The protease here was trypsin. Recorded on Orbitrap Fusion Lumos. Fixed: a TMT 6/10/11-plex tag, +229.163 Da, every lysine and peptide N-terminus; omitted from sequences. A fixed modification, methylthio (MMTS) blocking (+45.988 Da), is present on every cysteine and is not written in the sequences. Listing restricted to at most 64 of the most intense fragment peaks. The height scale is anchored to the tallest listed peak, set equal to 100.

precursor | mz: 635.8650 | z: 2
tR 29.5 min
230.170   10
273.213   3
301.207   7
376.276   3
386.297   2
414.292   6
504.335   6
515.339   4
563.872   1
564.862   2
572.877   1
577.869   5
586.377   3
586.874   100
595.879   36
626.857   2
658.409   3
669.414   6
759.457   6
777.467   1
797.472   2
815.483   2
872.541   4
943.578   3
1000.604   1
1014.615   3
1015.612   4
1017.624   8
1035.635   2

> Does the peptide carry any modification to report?
Yes, the peptide has phosphorylation on T5.

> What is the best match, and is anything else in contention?
AITAT[Phospho]QK
Posterior probability: 99%

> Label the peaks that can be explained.
  230.170 tag ion
  273.213 a1
  301.207 b1
  376.276 y1
  386.297 a2
  414.292 b2
  504.335 y2
  515.339 b3
  586.377 b4
  586.874 p-H3PO4(2+)
  626.857 p-H2O(2+)
  658.409 y4-H3PO4
  669.414 b5-H3PO4
  759.457 y5-H3PO4
  797.472 b6-H3PO4
  872.541 y6-H3PO4

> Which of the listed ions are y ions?
y1 and y2.